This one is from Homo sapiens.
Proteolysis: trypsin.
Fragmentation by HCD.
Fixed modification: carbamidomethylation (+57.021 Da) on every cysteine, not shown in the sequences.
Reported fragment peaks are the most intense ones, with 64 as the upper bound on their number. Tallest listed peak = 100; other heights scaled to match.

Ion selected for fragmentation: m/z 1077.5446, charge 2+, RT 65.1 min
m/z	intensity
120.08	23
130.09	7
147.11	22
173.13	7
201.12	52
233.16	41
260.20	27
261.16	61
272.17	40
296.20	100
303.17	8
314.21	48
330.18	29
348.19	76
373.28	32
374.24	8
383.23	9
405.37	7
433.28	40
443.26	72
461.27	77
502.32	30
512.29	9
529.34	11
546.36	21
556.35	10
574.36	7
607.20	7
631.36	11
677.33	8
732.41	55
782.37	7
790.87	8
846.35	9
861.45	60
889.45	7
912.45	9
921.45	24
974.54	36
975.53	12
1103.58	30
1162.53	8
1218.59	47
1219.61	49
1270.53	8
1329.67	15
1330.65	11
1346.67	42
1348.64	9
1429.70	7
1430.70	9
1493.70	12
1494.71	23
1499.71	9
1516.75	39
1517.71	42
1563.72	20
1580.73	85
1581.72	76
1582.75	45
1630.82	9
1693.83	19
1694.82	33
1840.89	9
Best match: ISIFLSM[+15.9949]QDEIETEEIIK (prob. 0.99)
Formula: C95H156N20O34S
Theoretical neutral mass: 2153.0814 Da
Precursor mass error: -3.1 ppm
Taxon: Homo sapiens
Peak annotations: 296.20 b(3)-H2O, 1580.73 y(13), 461.27 b(4), 348.19 internal SIF, 443.26 b(4)-H2O, 261.16 internal IF, 861.45 y(7), 732.41 y(6), 201.12 b(2), 1219.61 y(10) 13C, 314.21 b(3), 1218.59 y(10), 1346.67 y(11), 233.16 internal IF-CO, 433.28 a(4), 974.54 y(8), 1694.82 y(14) 13C, 373.28 y(3), 502.32 y(4), 1103.58 y(9), 330.18 internal SIF-H2O, 260.20 y(2), 120.08 immonium F, 147.11 y(1), 546.36 a(5), 1563.72 y(13)-NH3, 1693.83 y(14), 1493.70 y(12), 631.36 y(5), 556.35 b(5)-H2O, 1840.89 y(15), 1430.70 y(12)-CH4SO 13C, 790.87 y(13)++, 1162.53 b(10)-H2O, 374.24 internal IFL, 574.36 b(5), 130.09 y(1)-NH3, 1429.70 y(12)-CH4SO, 173.13 a(2)